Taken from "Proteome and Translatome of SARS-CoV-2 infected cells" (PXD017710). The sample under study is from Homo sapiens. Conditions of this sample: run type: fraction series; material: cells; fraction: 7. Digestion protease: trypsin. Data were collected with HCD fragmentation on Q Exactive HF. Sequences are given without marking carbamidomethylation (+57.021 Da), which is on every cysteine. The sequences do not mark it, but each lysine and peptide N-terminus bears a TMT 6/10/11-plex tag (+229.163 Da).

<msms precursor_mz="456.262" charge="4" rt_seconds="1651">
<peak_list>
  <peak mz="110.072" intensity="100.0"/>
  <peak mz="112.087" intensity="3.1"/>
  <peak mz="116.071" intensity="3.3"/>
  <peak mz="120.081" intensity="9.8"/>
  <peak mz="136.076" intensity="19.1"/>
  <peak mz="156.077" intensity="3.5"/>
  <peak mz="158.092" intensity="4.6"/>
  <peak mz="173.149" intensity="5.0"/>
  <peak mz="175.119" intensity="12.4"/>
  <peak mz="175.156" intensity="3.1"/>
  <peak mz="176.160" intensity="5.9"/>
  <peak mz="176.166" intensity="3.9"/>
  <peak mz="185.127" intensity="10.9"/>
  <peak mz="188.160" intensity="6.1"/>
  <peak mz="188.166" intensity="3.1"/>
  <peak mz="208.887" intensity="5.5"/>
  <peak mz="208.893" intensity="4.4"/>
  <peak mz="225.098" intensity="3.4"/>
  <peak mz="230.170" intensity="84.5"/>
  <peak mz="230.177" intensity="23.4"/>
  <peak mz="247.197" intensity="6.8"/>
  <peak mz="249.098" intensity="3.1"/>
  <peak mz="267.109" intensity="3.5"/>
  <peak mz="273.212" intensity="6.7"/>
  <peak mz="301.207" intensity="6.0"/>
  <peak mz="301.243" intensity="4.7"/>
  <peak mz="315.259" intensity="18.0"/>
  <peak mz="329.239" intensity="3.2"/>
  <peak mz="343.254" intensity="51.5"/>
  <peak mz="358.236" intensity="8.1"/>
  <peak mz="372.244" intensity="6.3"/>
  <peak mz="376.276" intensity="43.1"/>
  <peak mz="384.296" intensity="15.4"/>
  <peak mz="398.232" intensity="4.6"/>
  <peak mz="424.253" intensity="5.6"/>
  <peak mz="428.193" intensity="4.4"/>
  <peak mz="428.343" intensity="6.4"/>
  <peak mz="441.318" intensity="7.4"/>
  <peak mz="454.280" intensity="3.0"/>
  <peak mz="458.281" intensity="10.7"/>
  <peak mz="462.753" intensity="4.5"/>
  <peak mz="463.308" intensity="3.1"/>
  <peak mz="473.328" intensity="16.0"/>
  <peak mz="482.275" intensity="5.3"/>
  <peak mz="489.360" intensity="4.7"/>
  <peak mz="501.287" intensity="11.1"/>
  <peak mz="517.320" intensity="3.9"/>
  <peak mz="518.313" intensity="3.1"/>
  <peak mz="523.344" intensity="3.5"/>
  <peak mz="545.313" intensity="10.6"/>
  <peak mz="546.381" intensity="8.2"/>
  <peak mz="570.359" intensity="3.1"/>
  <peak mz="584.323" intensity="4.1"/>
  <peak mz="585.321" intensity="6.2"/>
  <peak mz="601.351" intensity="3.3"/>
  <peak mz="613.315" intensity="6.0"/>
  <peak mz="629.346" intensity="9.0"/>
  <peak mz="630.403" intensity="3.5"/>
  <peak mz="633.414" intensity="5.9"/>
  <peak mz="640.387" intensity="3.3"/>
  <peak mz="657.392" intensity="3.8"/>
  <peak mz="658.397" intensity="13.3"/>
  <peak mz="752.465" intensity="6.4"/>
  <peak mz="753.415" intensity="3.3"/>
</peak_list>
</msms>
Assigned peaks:
376.276: y1
489.360: y2
546.381: y3
633.414: y4
329.239: b1
458.281: b2
545.313: b3
658.397: b4
398.232: b5(2+)
462.753: b6(2+)
752.465: y5-H2O
640.387: b4-H2O
301.243: a1
517.320: a3
630.403: a4
110.072: imm(H)
230.170: tag ion
Assignment: VESLHEQHSGLK [0.99]
Molecular formula: C74[13C]8H134N20[15N]2O24
Intensity explained: 46%
Species: Homo sapiens
Precursor neutral mass: 1821.019 Da
Residues whose order the peaks leave open: Q7-H8